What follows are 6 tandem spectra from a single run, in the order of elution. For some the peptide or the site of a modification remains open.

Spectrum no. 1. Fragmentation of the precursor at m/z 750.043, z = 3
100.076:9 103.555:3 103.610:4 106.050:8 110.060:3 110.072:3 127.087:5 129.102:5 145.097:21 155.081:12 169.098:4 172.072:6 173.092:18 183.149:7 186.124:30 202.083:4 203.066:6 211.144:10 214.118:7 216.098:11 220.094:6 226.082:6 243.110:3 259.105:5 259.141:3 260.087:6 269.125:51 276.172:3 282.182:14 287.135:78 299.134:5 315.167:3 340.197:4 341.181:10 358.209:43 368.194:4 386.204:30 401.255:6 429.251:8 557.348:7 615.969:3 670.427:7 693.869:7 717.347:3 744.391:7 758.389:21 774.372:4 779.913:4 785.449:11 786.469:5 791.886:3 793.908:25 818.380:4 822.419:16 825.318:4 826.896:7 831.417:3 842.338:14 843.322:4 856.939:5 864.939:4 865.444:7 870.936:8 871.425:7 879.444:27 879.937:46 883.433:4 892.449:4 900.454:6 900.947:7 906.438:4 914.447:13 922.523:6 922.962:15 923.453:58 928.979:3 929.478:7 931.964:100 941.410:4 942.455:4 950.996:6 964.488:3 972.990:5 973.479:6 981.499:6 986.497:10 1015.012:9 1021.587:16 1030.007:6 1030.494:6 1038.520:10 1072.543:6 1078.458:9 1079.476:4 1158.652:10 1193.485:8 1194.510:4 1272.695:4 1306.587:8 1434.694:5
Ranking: no confident match

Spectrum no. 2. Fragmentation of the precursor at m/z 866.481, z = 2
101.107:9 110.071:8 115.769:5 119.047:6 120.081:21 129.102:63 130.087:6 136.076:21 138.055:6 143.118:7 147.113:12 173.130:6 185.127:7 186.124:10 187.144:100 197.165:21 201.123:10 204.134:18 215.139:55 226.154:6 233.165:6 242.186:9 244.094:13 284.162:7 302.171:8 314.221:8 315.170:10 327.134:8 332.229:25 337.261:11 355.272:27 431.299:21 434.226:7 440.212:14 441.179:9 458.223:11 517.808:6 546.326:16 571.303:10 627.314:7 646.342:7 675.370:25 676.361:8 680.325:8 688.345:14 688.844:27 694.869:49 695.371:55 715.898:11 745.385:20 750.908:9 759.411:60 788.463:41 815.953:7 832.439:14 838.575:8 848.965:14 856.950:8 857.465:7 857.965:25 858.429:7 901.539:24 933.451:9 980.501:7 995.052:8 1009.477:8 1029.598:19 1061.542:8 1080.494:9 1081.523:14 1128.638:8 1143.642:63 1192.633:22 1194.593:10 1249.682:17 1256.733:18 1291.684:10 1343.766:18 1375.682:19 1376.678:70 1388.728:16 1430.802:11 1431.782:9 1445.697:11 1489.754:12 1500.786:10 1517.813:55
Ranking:
1) TLSSTIKNLEDAAIQK: 60%
Assigned peaks:
| m/z | ion |
|---|---|
| 101.107 | Imm-K |
| 129.102 | y1-H2O |
| 130.087 | y1-NH3 |
| 147.113 | y1 |
| 187.144 | a2 |
| 215.139 | b2 |
| 284.162 | b3-H2O |
| 302.171 | b3 |
| 715.898 | y13 2+ |
| 759.411 | y14 2+ |
| 815.953 | y15 2+ |
| 857.465 | parent-H2O 2+ |
| 857.965 | parent-NH3 2+ |
| 1343.766 | y12 |
| 1500.786 | y14-NH3 |
| 1517.813 | y14 |

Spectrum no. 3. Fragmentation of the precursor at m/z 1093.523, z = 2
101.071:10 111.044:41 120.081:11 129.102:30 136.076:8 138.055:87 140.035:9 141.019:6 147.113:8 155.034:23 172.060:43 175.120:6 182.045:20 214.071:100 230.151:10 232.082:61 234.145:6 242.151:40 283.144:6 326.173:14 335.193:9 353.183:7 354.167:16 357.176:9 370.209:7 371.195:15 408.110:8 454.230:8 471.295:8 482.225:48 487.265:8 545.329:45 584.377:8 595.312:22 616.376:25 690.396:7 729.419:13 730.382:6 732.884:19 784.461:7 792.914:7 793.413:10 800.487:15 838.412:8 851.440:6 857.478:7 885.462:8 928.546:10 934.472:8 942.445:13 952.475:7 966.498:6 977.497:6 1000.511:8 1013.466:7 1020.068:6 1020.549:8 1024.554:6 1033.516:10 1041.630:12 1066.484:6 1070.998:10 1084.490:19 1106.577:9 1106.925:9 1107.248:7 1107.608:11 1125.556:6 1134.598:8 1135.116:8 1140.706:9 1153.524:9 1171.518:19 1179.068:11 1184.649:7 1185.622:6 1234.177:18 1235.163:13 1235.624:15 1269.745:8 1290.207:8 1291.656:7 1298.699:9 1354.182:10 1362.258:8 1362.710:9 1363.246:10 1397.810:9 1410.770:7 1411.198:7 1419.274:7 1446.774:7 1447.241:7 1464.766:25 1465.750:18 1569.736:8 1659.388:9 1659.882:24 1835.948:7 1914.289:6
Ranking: unassigned
A peptide near this m/z would explain some peaks: TPIDVDEGGEASPTAETNVQEVIQAIAPITSK, 3+, precursor 1094.22. Ions: y1 147.113, y2 234.145, y3 335.193, y5 545.329, y8 800.487, y9 928.546, y10 1041.630, y11 1140.706, b12 1171.518, y12 1269.745

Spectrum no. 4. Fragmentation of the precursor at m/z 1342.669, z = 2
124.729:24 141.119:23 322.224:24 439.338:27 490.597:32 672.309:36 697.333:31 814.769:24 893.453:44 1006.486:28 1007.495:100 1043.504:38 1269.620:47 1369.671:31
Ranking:
1) DNPYSILDVADIVYVNPVNTGYSR: 60%
Assigned peaks:
| m/z | ion |
|---|---|
| 672.309 | b6-H2O |
| 697.333 | y6 |
| 893.453 | y8 |
| 1007.495 | y9 |
| 1269.620 | y11 |

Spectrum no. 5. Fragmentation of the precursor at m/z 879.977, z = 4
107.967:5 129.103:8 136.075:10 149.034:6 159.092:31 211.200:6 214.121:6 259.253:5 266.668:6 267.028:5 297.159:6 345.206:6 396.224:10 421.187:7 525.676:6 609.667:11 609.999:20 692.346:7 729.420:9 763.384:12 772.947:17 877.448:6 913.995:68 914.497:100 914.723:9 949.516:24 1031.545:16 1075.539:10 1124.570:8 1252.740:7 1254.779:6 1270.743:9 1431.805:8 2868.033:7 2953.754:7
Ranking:
1) VGGATLTKLLGTSAWYAPGAAVSGLVQAIAC[+71.0371]DQKK: 60%
Assigned peaks:
| m/z | ion |
|---|---|
| 129.103 | a2 |
| 136.075 | Imm-Y |
| 159.092 | Imm-W |
| 214.121 | b3 |
| 297.159 | int. APGA |
| 396.224 | int. PGAAV |
| 421.187 | int. AWY |
| 609.667 | y18 3+ |
| 609.999 | y18 3+ isotope |
| 692.346 | y5 |
| 763.384 | y6 |
| 913.995 | y18 2+ |
| 914.497 | b19-NH3 2+ |
| 949.516 | y19 2+ |
| 1075.539 | y9 |
| 1252.740 | b14-H2O |
| 1270.743 | b14 |

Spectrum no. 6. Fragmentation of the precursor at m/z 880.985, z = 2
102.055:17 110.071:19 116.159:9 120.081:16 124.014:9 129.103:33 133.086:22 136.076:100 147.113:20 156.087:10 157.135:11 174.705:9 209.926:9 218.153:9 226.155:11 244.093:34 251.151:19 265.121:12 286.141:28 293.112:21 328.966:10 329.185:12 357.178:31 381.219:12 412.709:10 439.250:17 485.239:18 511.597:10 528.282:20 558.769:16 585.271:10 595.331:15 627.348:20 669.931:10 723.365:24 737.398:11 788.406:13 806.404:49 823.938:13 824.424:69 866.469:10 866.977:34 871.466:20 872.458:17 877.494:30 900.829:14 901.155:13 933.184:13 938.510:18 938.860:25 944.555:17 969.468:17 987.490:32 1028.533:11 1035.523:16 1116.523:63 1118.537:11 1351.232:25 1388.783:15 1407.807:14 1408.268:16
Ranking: not identified

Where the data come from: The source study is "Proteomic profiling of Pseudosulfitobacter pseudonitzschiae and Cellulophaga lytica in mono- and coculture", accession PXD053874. Species listed for the study: Cellulophaga lytica and Pseudosulfitobacter pseudonitzschiae. The protease used was trypsin. Fragment spectra were generated by HCD and measured on Orbitrap Exploris 480.